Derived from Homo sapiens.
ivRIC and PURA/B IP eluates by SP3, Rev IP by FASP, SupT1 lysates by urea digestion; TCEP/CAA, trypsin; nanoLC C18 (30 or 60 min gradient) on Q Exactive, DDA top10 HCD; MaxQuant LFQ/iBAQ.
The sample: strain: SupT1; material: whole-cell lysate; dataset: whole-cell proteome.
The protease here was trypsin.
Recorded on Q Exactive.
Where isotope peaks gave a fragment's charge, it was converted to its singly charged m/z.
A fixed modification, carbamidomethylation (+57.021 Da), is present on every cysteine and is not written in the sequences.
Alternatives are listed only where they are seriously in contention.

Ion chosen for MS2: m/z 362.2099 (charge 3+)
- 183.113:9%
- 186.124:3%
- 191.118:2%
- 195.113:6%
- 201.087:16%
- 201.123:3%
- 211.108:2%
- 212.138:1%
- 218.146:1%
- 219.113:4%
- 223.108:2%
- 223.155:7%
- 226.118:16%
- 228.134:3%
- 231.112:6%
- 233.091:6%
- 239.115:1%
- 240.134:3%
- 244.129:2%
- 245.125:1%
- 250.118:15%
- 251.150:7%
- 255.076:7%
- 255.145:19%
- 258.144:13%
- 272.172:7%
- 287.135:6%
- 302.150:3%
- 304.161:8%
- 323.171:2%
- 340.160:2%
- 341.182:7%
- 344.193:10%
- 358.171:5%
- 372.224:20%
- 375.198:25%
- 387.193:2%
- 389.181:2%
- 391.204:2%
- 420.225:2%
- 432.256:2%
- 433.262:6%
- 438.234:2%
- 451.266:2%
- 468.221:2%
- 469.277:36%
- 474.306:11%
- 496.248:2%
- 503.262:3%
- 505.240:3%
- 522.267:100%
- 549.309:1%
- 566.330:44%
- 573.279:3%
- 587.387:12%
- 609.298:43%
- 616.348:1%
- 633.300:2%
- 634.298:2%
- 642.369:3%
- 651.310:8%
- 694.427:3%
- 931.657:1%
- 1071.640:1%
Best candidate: LNYKPPPQK
Assignment confidence: 0.99
Modifications: none
Cleavages seen: 5 of 8
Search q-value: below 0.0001
Protein match: Rho GDP-dissociation inhibitor 2 (ARHGDIB, P52566)
Species: Homo sapiens
Measured neutral mass: 1083.608 Da
Order not shown by the fragments: L1-N2, P7-K9
Labelled peaks:
- y5, 566.330
- y4, 469.277
- y3, 372.224
- y2-NH3, 258.144
- b2, 228.134
- internal-NYKP, 503.262
- y6, 694.427
- b3, 391.204
- b2-NH3, 211.108
- y4-H2O, 451.266
- internal-PPQ, 323.171
- internal-PPPQ, 420.225
- b5, 616.348
- y5-NH3, 549.309